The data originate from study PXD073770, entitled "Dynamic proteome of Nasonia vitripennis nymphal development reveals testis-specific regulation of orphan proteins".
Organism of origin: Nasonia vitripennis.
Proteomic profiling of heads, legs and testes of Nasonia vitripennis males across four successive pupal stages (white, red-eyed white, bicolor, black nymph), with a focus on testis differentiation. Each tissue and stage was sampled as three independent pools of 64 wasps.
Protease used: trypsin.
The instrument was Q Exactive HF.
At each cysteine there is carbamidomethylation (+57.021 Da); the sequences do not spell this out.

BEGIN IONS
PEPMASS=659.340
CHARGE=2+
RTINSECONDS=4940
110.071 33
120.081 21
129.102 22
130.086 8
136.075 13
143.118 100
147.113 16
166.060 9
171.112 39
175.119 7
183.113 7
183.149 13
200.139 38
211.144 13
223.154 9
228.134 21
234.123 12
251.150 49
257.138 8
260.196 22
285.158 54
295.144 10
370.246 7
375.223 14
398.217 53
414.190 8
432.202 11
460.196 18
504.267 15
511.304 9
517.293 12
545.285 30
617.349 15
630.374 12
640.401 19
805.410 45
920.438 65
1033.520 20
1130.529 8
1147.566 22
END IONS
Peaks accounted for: 143.118 -> a2; 920.438 -> y8; 285.158 -> b3; 805.410 -> y7; 171.112 -> b2; 200.139 -> internal IN-CO; 260.196 -> y2; 1147.566 -> y10; 129.102 -> y1-H2O; 228.134 -> internal IN; 1033.520 -> y9; 147.113 -> y1; 617.349 -> y5; 504.267 -> y4; 375.223 -> y3; 130.086 -> y1-NH3; 1130.529 -> y10-NH3
Candidate peptides:
* GINLDGMLEDLK (high)
Modified residues: none; Molecular formula: C56H96N14O20S; Share of listed intensity explained: 58%; Protein's organism: Nasonia vitripennis